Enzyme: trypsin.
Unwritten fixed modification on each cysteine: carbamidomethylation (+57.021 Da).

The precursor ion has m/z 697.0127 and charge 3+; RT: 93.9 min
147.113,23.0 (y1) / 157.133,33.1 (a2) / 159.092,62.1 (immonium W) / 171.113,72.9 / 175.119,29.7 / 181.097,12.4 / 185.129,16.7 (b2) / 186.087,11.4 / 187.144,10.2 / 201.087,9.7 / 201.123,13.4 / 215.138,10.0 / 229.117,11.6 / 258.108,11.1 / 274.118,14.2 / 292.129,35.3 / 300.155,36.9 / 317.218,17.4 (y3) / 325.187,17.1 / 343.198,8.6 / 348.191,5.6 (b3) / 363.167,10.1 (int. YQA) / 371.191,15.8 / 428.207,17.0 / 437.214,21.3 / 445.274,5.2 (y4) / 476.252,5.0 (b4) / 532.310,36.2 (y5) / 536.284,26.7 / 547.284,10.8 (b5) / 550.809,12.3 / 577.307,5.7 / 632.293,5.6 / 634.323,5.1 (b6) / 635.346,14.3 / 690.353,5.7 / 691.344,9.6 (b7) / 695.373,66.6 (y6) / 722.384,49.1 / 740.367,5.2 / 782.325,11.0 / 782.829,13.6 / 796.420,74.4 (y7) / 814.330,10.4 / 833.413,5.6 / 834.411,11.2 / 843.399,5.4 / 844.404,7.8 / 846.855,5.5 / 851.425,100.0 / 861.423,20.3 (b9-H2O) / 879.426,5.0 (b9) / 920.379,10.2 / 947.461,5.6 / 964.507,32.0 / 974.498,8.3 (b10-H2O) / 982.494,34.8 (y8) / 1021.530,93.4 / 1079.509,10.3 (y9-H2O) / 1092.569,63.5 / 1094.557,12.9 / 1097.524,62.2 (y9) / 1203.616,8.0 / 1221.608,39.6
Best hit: AIYQASGSTIDWTYSQGIK
Match confidence: 0.99
Next best: none close
Chemical formula: C94H141N23O31
Monoisotopic mass: 2088.0164 Da
Bonds covered: 15 of 18
Protein: Carboxypeptidase A1 (CPA1, P15085)
Neutral mass: 2088.016 Da
Apparently also in the isolation window: AVEAGIESVVFDR (2+), giving 171.11 -> b2 | 175.12 -> y1 | 300.16 -> b3 | 371.19 -> b4 | 437.21 -> y3 | 536.28 -> y4 | 722.38 -> y6 | 851.43 -> y7 | 964.51 -> y8 | 1021.53 -> y9 | 1092.57 -> y10 | 1221.61 -> y11